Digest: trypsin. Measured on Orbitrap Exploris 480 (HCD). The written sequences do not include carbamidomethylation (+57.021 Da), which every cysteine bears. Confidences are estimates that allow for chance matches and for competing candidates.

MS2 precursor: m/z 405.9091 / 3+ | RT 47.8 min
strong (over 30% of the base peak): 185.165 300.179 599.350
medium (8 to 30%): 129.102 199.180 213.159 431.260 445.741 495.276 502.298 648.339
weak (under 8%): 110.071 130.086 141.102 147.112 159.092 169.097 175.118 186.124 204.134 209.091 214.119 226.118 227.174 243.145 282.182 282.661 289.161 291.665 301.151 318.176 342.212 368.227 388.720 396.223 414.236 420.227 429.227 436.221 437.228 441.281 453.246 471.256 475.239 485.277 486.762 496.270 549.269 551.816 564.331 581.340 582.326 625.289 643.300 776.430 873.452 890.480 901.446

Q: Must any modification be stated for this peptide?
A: No, there is none to report.

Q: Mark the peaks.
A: 129.102 is y1-H2O, 130.086 is y1-NH3, 147.112 is y1, 199.180 is a2, 227.174 is b2, 388.720 is y6 2+, 420.227 is y3, 437.228 is y7-NH3 2+, 445.741 is y7 2+, 486.762 is y8-NH3 2+, 495.276 is y8 2+, 549.269 is y4, 551.816 is y9 2+, 648.339 is y5, 776.430 is y6, 873.452 is y7-NH3, 890.480 is y7

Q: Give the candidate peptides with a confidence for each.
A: {"LIVNKVECIK": "very high"}
Further peaks fit a co-eluting peptide: VIPALNGK (2+), giving 204.134 is y2, 213.159 is b2, 318.176 is y3, 431.260 is y4, 502.298 is y5, 599.350 is y6